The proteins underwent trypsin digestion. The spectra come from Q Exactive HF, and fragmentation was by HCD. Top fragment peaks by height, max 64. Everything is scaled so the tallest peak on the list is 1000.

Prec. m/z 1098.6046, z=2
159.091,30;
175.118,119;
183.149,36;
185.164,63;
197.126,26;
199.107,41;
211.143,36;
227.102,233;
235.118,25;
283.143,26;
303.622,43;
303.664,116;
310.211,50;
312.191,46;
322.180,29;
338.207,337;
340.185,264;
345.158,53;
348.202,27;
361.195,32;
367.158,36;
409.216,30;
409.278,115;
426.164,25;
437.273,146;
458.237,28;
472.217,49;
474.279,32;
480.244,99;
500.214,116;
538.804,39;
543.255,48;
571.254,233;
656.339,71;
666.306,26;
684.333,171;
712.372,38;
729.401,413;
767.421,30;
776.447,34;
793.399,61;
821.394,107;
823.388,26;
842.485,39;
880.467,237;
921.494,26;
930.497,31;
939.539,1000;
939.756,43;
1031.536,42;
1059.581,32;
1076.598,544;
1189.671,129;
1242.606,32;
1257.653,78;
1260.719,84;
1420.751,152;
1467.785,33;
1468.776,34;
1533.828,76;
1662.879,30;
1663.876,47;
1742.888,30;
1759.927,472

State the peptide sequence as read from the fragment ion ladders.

Since the precursor at m/z 1098.6046 has charge 2+, its neutral mass is 2195.195 Da.

Reading the y ions from the C-terminus, with water plus a proton (19.018) as the start:
y1 175.118: +156.100 = R
y2 361.195: +186.077 = W
y3 474.279: +113.084 = L/I
y? 729.401: +255.122 = an open gap
y? 842.485: +113.084 = L/I
y? 939.539: +97.054 = P
y? 1076.598: +137.059 = H
y? 1189.671: +113.073 = L/I
y? 1260.719: +71.048 = A
y? 1420.751: +160.032 = C(+57.02)
y? 1533.828: +113.077 = L/I
y? 1662.879: +129.051 = E
y? 1759.927: +97.048 = P
Last y ion to MH+: 436.27 = an open gap

b ladder (N-terminus first), start = proton (1.007):
b? 338.207: +337.200 = an open gap
b? 437.273: +99.066 = V
b? 776.447: +339.174 = an open gap
b? 1257.653: +481.206 = an open gap
b? 1467.785: +210.132 = a gap consistent with L/I + P

Together the steps give (337.200 Da)VPELC(cam)ALHPL(255.122 Da)LWR, with each open stretch written as its mass. Read L as L or I.

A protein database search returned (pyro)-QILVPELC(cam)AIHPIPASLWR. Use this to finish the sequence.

Gap 337.200 -> (pyro)-QIL (337.200)
Gap 255.122 -> PAS (255.122)
Total: 2195.193 Da calculated, 2195.195 Da from the precursor.

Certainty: 99%
Annotated peaks: {"y1 +R": 175.118, "y2 +W": 361.195, "y3 +L": 474.279, "y6 +PAS": 729.401, "y7 +I": 842.485, "y8 +P": 939.539, "y9 +H": 1076.598, "y9++": 538.804, "y10 +I": 1189.671, "y11 +A": 1260.719, "y12 +C(cam)": 1420.751, "y13 +L": 1533.828, "y13++": 767.421, "y14 +E": 1662.879, "y15 +P": 1759.927, "y15++": 880.467, "b3 +(pyro)-QIL": 338.207, "b4 +V": 437.273, "b7 +PEL": 776.447, "b11": 1257.653, "b13 +PI": 1467.785, "y6-NH3": 712.372, "y9-NH3": 1059.581, "y15-NH3": 1742.888, "y16-NH3++": 921.494, "a2": 197.126, "a3": 310.211, "a4": 409.278, "int(PI-CO)": 183.149, "int(PE-CO)": 199.107, "int(PI)": 211.143, "int(PE)": 227.102, "int(HP)": 235.118, "int(PEL)": 340.185, "int(LC(cam)A)": 345.158, "int(IHP)": 348.202, "int(ASLW)": 458.237, "int(PELC(cam))": 500.214, "int(PELC(cam)A)": 571.254, "int(PELC(cam)AI)": 684.333, "imm(W)": 159.091, "b13 iso1": 1468.776, "y14 iso1": 1663.876}